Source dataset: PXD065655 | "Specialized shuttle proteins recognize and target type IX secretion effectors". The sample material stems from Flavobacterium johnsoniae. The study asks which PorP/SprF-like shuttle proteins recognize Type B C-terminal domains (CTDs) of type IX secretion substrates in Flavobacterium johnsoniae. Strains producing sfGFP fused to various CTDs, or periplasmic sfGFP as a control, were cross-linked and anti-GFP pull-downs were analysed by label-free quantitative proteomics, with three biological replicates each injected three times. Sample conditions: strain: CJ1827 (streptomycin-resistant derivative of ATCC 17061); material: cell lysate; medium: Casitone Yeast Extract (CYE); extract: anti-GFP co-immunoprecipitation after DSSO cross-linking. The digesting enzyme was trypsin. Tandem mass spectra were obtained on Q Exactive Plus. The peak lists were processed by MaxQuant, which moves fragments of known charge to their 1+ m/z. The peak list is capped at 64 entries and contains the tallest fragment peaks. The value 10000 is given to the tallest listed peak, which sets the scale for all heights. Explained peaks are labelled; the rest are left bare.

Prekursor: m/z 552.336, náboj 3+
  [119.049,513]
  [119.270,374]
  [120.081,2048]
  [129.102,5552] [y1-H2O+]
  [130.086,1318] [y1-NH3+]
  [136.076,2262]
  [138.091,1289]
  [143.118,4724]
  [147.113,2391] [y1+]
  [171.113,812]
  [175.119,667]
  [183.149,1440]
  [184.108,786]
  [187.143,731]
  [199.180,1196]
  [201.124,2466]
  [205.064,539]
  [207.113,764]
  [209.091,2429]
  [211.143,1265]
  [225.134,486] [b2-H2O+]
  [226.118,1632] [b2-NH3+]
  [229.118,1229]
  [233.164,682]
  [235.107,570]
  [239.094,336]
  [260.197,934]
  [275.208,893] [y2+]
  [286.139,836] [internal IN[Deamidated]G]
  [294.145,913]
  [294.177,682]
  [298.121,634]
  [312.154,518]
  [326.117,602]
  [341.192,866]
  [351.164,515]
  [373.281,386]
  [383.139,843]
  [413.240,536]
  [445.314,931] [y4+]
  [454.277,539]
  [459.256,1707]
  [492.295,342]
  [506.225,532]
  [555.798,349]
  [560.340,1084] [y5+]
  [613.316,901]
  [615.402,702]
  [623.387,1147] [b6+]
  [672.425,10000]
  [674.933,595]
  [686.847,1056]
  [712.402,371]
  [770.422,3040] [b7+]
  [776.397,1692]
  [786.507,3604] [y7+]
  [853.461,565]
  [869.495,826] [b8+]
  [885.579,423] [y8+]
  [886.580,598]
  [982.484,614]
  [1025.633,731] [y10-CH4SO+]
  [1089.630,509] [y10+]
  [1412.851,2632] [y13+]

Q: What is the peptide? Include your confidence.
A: NKPILGM[Oxidation]VIIN[Deamidated]GLKK (99%)

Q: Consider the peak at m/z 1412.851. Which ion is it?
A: m/z 1412.851 is identified as y13+, representing the last 13 residues (PILGMVIINGLKK), charge 1+.

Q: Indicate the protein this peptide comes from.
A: DUF2147 domain-containing protein (BKM63_14835, A0A1J7CQ59), residues 75 to 89; the same sequence is also encoded elsewhere (other genes: 1).

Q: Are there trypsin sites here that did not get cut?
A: 1, C-terminal to K14.

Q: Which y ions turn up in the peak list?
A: y1, y2, y4, y5, y7, y8, y10 and y13.